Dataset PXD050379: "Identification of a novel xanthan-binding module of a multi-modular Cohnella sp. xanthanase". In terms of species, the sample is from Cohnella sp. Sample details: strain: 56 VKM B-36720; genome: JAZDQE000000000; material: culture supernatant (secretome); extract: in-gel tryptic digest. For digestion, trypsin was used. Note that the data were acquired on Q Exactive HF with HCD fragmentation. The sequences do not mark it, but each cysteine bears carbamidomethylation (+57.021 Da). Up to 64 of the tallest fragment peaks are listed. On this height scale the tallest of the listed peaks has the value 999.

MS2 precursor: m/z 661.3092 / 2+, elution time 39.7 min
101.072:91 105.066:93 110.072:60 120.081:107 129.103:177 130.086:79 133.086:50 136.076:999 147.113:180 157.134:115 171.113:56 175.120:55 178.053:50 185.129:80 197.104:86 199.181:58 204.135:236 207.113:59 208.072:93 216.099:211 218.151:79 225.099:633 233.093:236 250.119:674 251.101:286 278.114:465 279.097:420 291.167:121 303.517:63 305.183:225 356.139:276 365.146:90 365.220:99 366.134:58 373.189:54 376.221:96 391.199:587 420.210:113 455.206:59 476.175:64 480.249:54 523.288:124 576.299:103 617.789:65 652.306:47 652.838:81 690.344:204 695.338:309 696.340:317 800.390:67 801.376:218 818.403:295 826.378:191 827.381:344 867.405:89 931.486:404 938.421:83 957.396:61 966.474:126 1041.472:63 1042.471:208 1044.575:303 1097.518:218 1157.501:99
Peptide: SHMVCNIDFAK
Certainty: almost certain, 99%
Modified residues: only the fixed ones
Elemental formula: C56H88N16O17S2
Error: +6.3 ppm
Matched intensity: 26%
Backbone bonds with an ion: 9 of 10
Protein match: Glucose-1-phosphate adenylyltransferase subunit GlgD (glgD, A0ABT6TEQ2)
Observed mass: 1320.604 Da
Explained peaks:
* 225.099 = b2
* 356.139 = b3
* 1097.518 = y9
* 690.344 = y6-NH3
* 147.113 = y1
* 129.103 = y1-H2O
* 966.474 = y8
* 120.081 = imm F
* 576.299 = y5-NH3
* 1157.501 = b10-H2O
* 365.220 = y3
* 365.146 = b6 2+
* 867.405 = y7
* 197.104 = a2
* 218.151 = y2
* 130.086 = y1-NH3
* 617.789 = y10 2+
* 957.396 = b8
* 110.072 = imm H
* 455.206 = b4
* 480.249 = y4
* 652.306 = prec-H2O 2+